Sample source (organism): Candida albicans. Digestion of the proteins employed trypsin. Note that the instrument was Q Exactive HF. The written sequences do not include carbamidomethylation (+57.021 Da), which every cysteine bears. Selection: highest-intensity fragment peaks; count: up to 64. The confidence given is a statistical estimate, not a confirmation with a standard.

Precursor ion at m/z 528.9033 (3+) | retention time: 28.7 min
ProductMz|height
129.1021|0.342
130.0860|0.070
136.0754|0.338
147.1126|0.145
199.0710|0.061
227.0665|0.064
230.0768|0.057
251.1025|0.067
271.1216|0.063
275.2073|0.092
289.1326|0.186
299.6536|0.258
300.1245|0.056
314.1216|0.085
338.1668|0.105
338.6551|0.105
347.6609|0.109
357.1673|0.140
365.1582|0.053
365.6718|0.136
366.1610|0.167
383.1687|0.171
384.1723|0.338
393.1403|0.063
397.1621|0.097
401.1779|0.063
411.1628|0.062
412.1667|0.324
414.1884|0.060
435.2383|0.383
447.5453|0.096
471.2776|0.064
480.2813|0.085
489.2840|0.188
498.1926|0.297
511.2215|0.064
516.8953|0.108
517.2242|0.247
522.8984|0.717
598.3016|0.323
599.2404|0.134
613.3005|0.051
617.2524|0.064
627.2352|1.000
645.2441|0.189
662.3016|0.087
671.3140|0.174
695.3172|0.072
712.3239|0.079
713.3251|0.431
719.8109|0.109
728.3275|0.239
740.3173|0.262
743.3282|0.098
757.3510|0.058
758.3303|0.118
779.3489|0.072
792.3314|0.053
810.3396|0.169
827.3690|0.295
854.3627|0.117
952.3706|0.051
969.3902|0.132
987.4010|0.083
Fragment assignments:
| m/z | ion |
|---|---|
| 147.1126 | y1 +K |
| 275.2073 | y2 +K |
| 435.2383 | y3 +C |
| 598.3016 | y4 +Y |
| 299.6536 | y4(2+) |
| 713.3251 | y5 +D |
| 357.1673 | y5(2+) |
| 827.3690 | y6 +N |
| 414.1884 | y6(2+) |
| 613.3005 | y9(2+) +REL |
| 447.5453 | y10(3+) +D |
| 728.3275 | y11(2+) +D |
| 645.2441 | b5 |
| 758.3303 | b6 +L |
| 987.4010 | b8 +ND |
| 129.1021 | y1-H2O |
| 130.0860 | y1-NH3 |
| 695.3172 | y5-H2O |
| 810.3396 | y6-NH3 |
| 662.3016 | y10-NH3(2+) |
| 227.0665 | b2-H2O |
| 498.1926 | b4-H2O |
| 627.2352 | b5-H2O |
| 314.1216 | b5-H2O(2+) |
| 740.3173 | b6-H2O |
| 854.3627 | b7-H2O |
| 969.3902 | b8-H2O |
| 617.2524 | a5 |
| 522.8984 | p-H2O(3+) |
| 230.0768 | internal ND |
| 289.1326 | internal CK |
| 383.1687 | internal DRE-H2O |
| 393.1403 | internal NDY |
| 401.1779 | internal DRE |
| 136.0754 | imm(Y) |
Peptide: EDDRELNDYCKK
ID confidence: 99%
Could also be: none
Molecular formula: C64H101N19O26S | Monoisotopic mass: 1583.6886 Da | Precursor error: -0.3 ppm | Explained intensity: 69% | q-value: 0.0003 | Order not shown by the fragments: R4-E5